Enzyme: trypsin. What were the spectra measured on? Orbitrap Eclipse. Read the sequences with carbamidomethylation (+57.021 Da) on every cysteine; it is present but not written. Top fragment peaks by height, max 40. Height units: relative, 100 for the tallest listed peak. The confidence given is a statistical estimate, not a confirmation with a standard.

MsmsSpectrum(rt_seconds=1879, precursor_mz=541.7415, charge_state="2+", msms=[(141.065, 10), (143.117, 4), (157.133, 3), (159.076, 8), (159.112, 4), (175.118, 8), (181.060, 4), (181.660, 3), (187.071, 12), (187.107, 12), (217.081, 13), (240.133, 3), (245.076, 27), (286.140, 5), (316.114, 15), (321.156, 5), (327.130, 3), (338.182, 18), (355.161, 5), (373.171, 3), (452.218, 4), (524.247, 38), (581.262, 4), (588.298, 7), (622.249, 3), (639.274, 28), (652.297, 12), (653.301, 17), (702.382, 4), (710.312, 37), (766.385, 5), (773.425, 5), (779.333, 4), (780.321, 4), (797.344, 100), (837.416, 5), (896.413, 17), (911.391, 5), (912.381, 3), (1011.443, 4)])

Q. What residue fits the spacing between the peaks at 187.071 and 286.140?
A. Delta = 99.069; match: valine (V) (residue mass 99.068).

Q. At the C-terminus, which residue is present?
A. Arginine, i.e. R.

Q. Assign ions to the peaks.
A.
175.118,y1
338.182,y2
524.247,y4
639.274,y5
710.312,y6
797.344,y7
896.413,y8
1011.443,y9
187.071,b2
286.140,b3
373.171,b4
321.156,y2-NH3
622.249,y5-NH3
779.333,y7-H2O
780.321,y7-NH3
355.161,b4-H2O
159.076,a2
159.112,int(VS-CO)
187.107,int(VS)

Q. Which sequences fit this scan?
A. ADVSADGEYR - 0.99

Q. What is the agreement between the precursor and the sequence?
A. Expected m/z 541.7411; deviation +0.8 ppm.

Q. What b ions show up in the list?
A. b2, b3 and b4.

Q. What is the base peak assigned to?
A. What appears at m/z 797.344 is y7, namely the last 7 residues (SADGEYR), charge 1+.